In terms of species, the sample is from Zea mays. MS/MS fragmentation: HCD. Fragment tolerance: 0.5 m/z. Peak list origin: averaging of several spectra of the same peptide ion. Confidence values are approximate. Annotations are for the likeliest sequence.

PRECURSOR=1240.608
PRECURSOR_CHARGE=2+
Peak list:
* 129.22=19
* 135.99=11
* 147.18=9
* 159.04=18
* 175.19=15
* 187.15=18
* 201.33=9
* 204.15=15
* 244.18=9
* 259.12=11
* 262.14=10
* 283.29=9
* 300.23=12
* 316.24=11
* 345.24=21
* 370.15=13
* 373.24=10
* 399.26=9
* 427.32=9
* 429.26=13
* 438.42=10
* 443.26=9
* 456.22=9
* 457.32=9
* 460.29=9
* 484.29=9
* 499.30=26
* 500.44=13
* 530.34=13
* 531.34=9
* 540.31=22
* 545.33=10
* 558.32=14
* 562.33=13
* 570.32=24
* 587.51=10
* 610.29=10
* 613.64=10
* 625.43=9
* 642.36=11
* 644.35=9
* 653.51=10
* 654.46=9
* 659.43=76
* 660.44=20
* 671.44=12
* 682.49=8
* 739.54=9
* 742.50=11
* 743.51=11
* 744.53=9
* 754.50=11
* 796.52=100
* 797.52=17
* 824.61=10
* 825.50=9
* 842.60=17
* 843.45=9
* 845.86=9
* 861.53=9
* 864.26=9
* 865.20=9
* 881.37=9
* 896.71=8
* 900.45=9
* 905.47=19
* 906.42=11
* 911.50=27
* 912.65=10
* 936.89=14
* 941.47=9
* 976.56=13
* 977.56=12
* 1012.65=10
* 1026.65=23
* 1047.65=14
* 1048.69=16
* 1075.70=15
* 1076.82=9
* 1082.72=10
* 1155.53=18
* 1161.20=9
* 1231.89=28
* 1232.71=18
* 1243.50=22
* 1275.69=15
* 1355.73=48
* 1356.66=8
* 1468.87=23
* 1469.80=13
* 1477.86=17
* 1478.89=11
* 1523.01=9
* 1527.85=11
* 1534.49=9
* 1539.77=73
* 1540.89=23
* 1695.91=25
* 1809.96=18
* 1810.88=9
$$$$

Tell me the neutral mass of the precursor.
2479.201 Da, i.e. (m/z − 1.00728) × 2.

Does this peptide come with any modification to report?
Yes, the peptide bears carbamidomethylation on C21.

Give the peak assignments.
y1 at 175.19; y4 at 562.33; y5 at 659.43; y6 at 796.52; y7 at 911.50; y9 at 1155.53; y11 at 1355.73; y12 at 1468.87; y13 at 1539.77; y15 at 1695.91; y16 at 1809.96; b2 at 187.15; b3 at 300.23; b4 at 429.26; b5 at 558.32; b6 at 671.44; b8 at 842.60; b9 at 941.47; b10 at 1012.65; y4-NH3 at 545.33; y5-NH3 at 642.36; b5-H2O at 540.31; b6-H2O at 653.51; b8-H2O at 824.61; a5 at 530.34; y8 or y18^2 at 1026.65; precursor-H2O^2 at 1231.89; y5 iso1 at 660.44; y6 iso1 at 797.52; b8 iso1 at 843.45; y7 iso1 at 912.65; y11 iso1 at 1356.66; y12 iso1 at 1469.80; y13 iso1 at 1540.89; y16 iso1 at 1810.88

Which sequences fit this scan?
SVIEELNGVALLSEDDHPNLC[Carbamidomethyl]R
Reliability: almost certain
Other contenders: none

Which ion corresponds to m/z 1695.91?
m/z 1695.91 is identified as y15, representing the last 15 residues (GVALLSEDDHPNLCR), charge 1+.

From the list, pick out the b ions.
b2, b3, b4, b5, b6, b8, b9 and b10.